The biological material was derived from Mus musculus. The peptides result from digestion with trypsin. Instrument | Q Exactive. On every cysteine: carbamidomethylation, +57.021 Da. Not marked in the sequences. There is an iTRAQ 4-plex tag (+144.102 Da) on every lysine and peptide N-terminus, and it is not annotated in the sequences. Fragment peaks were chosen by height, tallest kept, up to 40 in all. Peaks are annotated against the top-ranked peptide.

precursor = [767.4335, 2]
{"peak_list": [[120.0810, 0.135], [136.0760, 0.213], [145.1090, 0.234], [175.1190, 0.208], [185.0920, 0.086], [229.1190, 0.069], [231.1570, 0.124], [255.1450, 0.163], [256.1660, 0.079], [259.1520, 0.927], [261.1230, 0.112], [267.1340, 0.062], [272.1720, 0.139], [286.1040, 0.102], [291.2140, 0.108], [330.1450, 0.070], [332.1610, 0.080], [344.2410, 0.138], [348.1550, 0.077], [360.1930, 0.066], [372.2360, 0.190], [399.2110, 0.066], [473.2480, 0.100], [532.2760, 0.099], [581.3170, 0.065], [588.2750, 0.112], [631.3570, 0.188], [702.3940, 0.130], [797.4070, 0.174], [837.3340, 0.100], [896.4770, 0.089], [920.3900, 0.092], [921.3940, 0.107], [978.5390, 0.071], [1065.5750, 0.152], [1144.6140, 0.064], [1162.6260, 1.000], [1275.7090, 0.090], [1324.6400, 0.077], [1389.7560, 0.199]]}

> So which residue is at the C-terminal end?
Arginine, written R.

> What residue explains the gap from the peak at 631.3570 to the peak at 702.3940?
Here the gap is 71.0370, a match for alanine (A) with its residue mass of 71.0371.

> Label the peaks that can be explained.
| m/z | ion |
|---|---|
| 175.12 | y(1) |
| 272.17 | y(2) |
| 631.36 | y(5) |
| 702.39 | y(6) |
| 978.54 | y(8) |
| 1065.58 | y(9) |
| 1162.63 | y(10) |
| 1275.71 | y(11) |
| 259.15 | b(1) |
| 372.24 | b(2) |
| 255.15 | y(2)-NH3 |
| 1144.61 | y(10)-H2O |
| 231.16 | a(1) |
| 344.24 | a(2) |
| 185.09 | int(PS) |
| 261.12 | int(PY) |
| 330.15 | int(PSY-H2O) |
| 332.16 | int(APY) |
| 348.16 | int(PSY) |
| 360.19 | int(PYV) |
| 532.28 | int(PSYIA) |
| 136.08 | imm(Y) |
| 145.11 | whole tag |

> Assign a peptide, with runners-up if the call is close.
NIPSYIAPYVPR
Certainty: 0.99
Lower-ranked matches: none

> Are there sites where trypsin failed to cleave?
No site was missed.

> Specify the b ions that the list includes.
b1 and b2.